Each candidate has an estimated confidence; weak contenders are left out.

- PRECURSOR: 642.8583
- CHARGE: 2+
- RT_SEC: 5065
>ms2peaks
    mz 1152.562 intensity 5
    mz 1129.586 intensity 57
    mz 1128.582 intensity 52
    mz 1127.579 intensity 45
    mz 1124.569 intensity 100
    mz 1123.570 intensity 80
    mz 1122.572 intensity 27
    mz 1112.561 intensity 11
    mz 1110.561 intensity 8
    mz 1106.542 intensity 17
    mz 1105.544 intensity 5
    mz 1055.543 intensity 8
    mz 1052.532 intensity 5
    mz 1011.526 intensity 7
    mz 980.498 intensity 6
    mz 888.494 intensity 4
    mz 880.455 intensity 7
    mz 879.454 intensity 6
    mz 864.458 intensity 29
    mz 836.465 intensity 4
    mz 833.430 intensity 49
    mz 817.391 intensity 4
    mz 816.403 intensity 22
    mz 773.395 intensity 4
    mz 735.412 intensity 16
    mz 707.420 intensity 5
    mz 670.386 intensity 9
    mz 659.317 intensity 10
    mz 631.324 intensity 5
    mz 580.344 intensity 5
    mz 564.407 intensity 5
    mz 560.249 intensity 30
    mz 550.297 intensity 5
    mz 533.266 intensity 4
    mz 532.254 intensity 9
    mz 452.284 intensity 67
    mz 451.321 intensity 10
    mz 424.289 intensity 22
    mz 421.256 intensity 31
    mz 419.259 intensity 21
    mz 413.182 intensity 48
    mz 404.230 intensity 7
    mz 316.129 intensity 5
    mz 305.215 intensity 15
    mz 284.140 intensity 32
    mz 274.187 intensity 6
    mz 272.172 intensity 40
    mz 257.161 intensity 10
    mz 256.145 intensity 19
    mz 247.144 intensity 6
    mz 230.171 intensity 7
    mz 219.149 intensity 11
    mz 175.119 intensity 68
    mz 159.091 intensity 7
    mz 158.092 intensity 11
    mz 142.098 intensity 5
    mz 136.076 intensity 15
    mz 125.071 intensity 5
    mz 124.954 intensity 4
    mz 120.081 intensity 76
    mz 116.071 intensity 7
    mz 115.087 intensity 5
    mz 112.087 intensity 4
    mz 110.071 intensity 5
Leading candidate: [TMTpro]-FPWEFVR
Certainty: 99%
Elemental formula: C58[13C]7H90N12[15N]2O13; Calculated monoisotopic mass: 1283.6987 Da; Precursor mass error: +2.6 ppm; Share of listed intensity explained: 44%; Cleavages seen: 5 of 6; Protein: ATPase family gene 2 protein homolog B (AFG2B, Q9BVQ7); Precursor neutral mass: 1283.702 Da
Ions assigned:
- 112.09: R-NH3 immonium
- 120.08: F immonium
- 158.09: y1-NH3
- 159.09: W immonium
- 175.12: y1
- 257.16: y2-NH3
- 274.19: y2
- 305.22: intact tag
- 404.23: y3-NH3
- 413.18: int(PWE)
- 421.26: y3
- 424.29: a1
- 452.28: b1
- 550.30: y4
- 560.25: int(PWEF)
- 659.32: int(PWEFV)
- 707.42: a3
- 735.41: b3
- 816.40: y6-NH3
- 833.43: y6
- 836.47: a4
- 864.46: b4
- 1011.53: b5

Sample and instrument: The sample is from Homo sapiens. Experimental condition: material: cells. Proteolytic enzyme: trypsin. Peptides were fragmented with HCD.